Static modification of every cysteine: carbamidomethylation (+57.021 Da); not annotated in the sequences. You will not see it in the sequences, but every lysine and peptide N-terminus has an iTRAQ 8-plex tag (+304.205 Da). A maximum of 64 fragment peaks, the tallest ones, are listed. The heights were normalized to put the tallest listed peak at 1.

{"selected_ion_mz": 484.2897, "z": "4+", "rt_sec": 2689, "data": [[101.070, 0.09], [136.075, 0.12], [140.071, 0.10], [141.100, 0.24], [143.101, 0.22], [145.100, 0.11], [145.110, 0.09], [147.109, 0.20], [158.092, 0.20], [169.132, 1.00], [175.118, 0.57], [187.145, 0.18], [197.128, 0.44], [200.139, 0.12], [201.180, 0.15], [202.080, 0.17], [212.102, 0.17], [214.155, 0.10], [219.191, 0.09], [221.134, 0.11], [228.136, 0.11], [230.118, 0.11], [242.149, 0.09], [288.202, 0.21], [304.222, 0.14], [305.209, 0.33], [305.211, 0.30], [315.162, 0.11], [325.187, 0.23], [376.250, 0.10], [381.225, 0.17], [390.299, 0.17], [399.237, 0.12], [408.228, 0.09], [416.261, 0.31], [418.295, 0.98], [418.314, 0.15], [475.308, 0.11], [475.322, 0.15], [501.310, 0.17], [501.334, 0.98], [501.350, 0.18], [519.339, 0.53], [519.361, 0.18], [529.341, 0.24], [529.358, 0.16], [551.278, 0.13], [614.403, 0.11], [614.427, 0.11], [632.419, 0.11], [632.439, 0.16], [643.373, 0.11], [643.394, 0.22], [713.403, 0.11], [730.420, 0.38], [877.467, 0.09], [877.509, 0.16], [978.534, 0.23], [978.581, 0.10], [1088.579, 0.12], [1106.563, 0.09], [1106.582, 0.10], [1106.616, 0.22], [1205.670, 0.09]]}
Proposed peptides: {"ITIPVQTFSNLQIR": "99%"}
Mods: only the fixed ones
Calculated mass: 1933.1304 Da
Mass error: -0.3 ppm
Intensity explained: 61%
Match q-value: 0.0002
Source protein: Glial fibrillary acidic protein (GFAP, A0ABI7WV05)
Residues: 377-390
Taxon: Felis catus
Neutral mass: 1933.130 Da
Residues the ladder does not order: T7-F8
Peaks accounted for:
* 169.132 = int PV-CO
* 418.295 = b1
* 501.334 = b2-H2O
* 175.118 = y1
* 519.339 = b2
* 197.128 = int PV
* 730.420 = y6
* 416.261 = y3
* 305.211 = tag ion
* 529.341 = y4
* 325.187 = int PVQ
* 978.534 = y8
* 643.394 = y5
* 288.202 = y2
* 158.092 = y1-NH3
* 390.299 = a1
* 202.080 = int SN
* 399.237 = y3-NH3
* 1088.579 = y9-H2O
* 632.419 = b3
* 713.403 = y6-NH3
* 614.427 = b3-H2O
* 214.155 = int LQ-CO
* 1106.582 = y9
* 101.070 = immonium Q
* 242.149 = int LQ
* 1205.670 = y10

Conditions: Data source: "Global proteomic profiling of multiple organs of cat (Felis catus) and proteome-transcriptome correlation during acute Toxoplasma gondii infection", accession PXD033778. Sample species: Felis catus. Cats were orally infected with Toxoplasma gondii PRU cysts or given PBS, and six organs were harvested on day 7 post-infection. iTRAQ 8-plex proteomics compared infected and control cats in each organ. Recorded for this sample: time: 7 days post-infection. The proteins were cleaved with trypsin. Data acquired on TripleTOF 5600.